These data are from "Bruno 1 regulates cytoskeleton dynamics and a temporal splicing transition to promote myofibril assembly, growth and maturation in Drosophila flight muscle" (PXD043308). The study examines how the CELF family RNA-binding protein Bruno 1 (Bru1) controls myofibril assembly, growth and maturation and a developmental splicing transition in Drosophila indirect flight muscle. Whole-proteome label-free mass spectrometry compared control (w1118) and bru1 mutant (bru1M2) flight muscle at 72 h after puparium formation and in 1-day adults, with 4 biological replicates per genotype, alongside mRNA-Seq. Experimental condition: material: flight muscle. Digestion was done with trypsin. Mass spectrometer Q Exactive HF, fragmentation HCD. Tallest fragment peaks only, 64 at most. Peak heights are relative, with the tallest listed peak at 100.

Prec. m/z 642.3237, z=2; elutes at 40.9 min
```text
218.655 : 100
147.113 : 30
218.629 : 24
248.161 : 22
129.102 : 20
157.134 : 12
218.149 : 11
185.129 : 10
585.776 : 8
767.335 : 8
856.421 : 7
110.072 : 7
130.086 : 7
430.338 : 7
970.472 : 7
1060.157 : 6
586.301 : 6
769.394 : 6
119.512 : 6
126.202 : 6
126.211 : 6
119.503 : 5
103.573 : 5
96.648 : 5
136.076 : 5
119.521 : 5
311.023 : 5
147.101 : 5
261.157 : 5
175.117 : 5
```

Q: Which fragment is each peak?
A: imm. H 110.072; y1-H2O+ 129.102; y1-NH3+ 130.086; y1+ 147.113; a2+ 157.134; b2+ 185.129; y2+ 218.149; y10++ 585.776; b7+ 767.335; y6+ 769.394; y7+ 856.421; y8+ 970.472

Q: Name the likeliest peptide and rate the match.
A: {"LAENSHDIWAK": 0.99}

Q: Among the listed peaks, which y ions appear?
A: y1, y2, y6, y7, y8 and y10.

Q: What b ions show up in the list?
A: b2 and b7.